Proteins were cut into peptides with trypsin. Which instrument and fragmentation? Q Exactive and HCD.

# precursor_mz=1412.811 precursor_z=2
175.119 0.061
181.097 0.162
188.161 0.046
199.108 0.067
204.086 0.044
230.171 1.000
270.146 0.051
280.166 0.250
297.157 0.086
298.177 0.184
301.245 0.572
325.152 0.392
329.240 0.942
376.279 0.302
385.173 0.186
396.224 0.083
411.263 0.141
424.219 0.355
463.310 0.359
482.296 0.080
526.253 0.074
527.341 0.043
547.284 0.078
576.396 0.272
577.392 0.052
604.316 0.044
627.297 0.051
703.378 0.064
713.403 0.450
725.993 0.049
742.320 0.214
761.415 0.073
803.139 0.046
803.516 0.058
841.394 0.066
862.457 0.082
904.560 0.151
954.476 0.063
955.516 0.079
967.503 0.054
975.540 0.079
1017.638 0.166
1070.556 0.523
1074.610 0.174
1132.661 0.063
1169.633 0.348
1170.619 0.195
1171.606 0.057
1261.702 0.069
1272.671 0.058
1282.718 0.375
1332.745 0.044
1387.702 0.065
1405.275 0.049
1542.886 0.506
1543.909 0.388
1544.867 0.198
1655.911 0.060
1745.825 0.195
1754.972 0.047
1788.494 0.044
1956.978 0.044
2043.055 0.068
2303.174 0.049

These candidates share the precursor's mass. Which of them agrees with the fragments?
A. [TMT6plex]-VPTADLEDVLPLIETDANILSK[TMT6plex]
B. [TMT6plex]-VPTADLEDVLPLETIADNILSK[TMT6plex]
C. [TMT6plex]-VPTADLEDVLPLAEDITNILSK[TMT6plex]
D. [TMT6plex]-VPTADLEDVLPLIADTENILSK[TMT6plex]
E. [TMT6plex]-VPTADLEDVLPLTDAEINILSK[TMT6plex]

Option C. How many b and y ions match? 13 for A, 13 for B, 17 for C, 13 for D and 13 for E.

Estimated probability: 99%
Identified fragments: 376.279 (y1) | 463.310 (y2) | 576.396 (y3) | 803.516 (y5) | 904.560 (y6) | 1017.638 (y7) | 1132.661 (y8) | 1261.702 (y9) | 1332.745 (y10) | 1542.886 (y12) | 329.240 (b1) | 527.341 (b3) | 713.403 (b5) | 955.516 (b7) | 1070.556 (b8) | 1169.633 (b9) | 1282.718 (b10) | 301.245 (a1) | 181.097 (int PT-H2O) | 199.108 (int PT) | 270.146 (int PTA) | 385.173 (int PTAD) | 526.253 (int PLAED) | 627.297 (int PTADLE) | 230.171 (intact tag)